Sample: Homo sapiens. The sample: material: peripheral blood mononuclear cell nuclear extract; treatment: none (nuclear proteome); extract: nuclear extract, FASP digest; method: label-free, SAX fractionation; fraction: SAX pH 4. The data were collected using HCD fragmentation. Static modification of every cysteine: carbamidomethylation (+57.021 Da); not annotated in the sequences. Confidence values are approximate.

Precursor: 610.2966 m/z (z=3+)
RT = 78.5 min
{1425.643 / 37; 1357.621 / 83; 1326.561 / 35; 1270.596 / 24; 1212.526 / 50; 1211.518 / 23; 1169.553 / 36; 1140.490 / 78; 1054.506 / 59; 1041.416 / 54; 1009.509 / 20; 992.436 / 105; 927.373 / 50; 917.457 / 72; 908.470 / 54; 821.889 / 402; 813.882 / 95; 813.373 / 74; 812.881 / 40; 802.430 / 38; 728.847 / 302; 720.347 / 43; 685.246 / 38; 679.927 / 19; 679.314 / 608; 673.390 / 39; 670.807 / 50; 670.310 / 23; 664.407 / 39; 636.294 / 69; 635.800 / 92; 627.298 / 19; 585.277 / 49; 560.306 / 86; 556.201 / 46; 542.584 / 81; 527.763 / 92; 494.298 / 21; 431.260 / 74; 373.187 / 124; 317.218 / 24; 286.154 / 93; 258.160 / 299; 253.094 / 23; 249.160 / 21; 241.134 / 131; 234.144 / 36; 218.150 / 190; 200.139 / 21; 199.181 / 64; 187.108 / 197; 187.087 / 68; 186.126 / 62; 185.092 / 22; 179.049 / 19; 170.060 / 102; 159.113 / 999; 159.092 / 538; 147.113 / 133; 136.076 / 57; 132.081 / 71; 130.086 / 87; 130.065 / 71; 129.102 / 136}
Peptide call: SVWVSTDHDEIENVAK, probability 99%
Theoretical neutral mass: 1827.8639 Da
Precursor error: +2.2 ppm
Cleavages seen: 14 of 15
Protein: N-acylneuraminate cytidylyltransferase (CMAS, Q8NFW8)
Location: 87-102
Neutral mass: 1827.868 Da
Residues whose order the peaks leave open: S1-V2
Ion assignments:
{1425.643 / 37 = unknown; 1357.621 / 83 = y12; 1326.561 / 35 = unknown; 1270.596 / 24 = y11; 1212.526 / 50 = unknown; 1211.518 / 23 = unknown; 1169.553 / 36 = y10; 1140.490 / 78 = unknown; 1054.506 / 59 = y9; 1041.416 / 54 = unknown; 1009.509 / 20 = unknown; 992.436 / 105 = unknown; 927.373 / 50 = unknown; 917.457 / 72 = y8; 908.470 / 54 = unknown; 821.889 / 402 = y14++; 813.882 / 95 = unknown; 813.373 / 74 = y14-NH3++; 812.881 / 40 = y14-H2O++; 802.430 / 38 = y7; 728.847 / 302 = y13++; 720.347 / 43 = unknown; 685.246 / 38 = unknown; 679.927 / 19 = unknown; 679.314 / 608 = y12++; 673.390 / 39 = y6; 670.807 / 50 = y12-NH3++; 670.310 / 23 = y12-H2O++; 664.407 / 39 = unknown; 636.294 / 69 = unknown; 635.800 / 92 = y11++; 627.298 / 19 = unknown; 585.277 / 49 = y10++; 560.306 / 86 = y5; 556.201 / 46 = unknown; 542.584 / 81 = unknown; 527.763 / 92 = y9++; 494.298 / 21 = unknown; 431.260 / 74 = y4; 373.187 / 124 = b3; 317.218 / 24 = y3; 286.154 / 93 = VW internal; 258.160 / 299 = VW-CO internal; 253.094 / 23 = DH internal; 249.160 / 21 = unknown; 241.134 / 131 = unknown; 234.144 / 36 = unknown; 218.150 / 190 = y2; 200.139 / 21 = y2-H2O; 199.181 / 64 = unknown; 187.108 / 197 = b2; 187.087 / 68 = unknown; 186.126 / 62 = unknown; 185.092 / 22 = unknown; 179.049 / 19 = unknown; 170.060 / 102 = unknown; 159.113 / 999 = y3++; 159.092 / 538 = immonium W; 147.113 / 133 = y1; 136.076 / 57 = unknown; 132.081 / 71 = unknown; 130.086 / 87 = y1-NH3; 130.065 / 71 = unknown; 129.102 / 136 = y1-H2O}